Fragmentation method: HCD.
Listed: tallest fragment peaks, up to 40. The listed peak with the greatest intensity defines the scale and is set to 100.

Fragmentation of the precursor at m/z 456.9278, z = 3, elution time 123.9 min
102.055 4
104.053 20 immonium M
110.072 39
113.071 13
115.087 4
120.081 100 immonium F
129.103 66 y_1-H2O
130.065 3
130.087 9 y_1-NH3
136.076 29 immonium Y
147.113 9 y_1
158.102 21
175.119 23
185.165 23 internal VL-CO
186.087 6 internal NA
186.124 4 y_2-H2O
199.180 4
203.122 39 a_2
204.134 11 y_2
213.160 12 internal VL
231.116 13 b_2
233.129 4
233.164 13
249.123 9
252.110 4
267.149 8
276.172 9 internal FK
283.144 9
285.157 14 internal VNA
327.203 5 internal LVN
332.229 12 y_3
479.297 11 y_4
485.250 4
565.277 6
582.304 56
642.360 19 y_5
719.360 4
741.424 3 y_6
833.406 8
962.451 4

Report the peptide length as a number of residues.
The peptide has 12 residues.

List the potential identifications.
MVLVNAVYFKGK (confidence 0.99)